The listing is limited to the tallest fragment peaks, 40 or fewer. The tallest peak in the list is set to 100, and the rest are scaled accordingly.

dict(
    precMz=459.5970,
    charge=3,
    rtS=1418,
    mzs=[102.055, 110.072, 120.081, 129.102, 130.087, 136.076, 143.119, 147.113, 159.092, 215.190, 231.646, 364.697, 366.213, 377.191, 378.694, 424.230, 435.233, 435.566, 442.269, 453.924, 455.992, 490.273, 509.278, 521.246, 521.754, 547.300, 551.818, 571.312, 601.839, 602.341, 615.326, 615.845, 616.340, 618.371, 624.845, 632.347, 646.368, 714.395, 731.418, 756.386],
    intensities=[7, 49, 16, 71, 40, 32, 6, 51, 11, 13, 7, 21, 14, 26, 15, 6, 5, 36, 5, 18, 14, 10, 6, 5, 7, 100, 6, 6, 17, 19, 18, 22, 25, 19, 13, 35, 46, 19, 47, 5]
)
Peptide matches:
  RGYIGVVNRSQK, very strong, 99%
Chemical formula: C59H101N21O17
Monoisotopic mass: 1375.7684 Da
Precursor mass error: +0.5 ppm
Share of listed intensity explained: 69%
Cleavages seen: 7 of 11
Neutral mass: 1375.769 Da
Order not fixed by the main ion series: R1-Y3, N8-S10
Peak annotations: 147.113 y(1); 632.347 y(5); 731.418 y(6); 366.213 y(6)^2; 377.191 b(3); 490.273 b(4); 547.300 b(5); 646.368 b(6); 551.818 b(10)^2; 615.845 b(11)^2; 129.102 y(1)-H2O; 130.087 y(1)-NH3; 615.326 y(5)-NH3; 714.395 y(6)-NH3; 601.839 y(11)-H2O^2; 618.371 a(6); 453.924 precursor-NH3^3; 136.076 Imm-Y; 602.341 y(11)-H2O^2+i

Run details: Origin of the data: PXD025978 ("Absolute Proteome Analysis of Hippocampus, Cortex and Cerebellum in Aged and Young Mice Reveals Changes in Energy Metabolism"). The specimen is from Mus musculus. Recorded for this sample: strain: C57BL/10J; extract: SDS lysate, MED FASP LysC and trypsin digest. Digestion enzyme: trypsin. Peptides were fragmented with HCD and the spectra were recorded on Q Exactive HF.